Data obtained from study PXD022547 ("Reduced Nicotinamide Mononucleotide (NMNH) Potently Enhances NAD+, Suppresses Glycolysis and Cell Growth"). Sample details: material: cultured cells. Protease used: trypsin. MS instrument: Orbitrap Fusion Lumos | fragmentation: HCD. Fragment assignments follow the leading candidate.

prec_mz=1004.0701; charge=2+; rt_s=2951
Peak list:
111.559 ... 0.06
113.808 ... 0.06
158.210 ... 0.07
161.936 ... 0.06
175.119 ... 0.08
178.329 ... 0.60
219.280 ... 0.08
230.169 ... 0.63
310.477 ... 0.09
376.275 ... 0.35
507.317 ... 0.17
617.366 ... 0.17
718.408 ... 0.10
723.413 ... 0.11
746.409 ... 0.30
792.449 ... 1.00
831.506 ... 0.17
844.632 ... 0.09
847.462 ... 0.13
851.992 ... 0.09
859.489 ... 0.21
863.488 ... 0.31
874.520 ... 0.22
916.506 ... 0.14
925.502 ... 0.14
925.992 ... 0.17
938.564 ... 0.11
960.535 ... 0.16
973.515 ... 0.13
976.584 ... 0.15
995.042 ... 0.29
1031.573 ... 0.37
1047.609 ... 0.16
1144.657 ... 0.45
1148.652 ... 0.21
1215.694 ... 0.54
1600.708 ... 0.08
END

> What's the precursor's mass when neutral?
The calculation (m/z − 1.00728) × 2 returns 2006.126 Da.

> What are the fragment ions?
  792.449 y5
  230.169 tag ion
  1215.694 b9
  1144.657 b8
  1031.573 b7
  376.275 y1
  863.488 y6
  746.409 b4
  874.520 y12++
  859.489 b5
  1148.652 y9
  507.317 y2
  617.366 b3
  1047.609 y8
  960.535 b6
  976.584 y7
  938.564 y13++
  718.408 a4

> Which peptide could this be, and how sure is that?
{"MQK(tmt)EITALAPSTMK(tmt)": "near certain"}

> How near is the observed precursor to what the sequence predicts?
That is an error of -2.7 ppm, since the calculated m/z is 1004.0728.

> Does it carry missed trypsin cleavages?
1, C-terminal to K3.

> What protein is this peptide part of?
Actin, cytoplasmic 2 (ACTG1, P63261), residues 313 to 326 (not unique: other genes encoding it, 5).

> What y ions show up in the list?
y1, y2, y5, y6, y7, y8, y9, y12 and y13.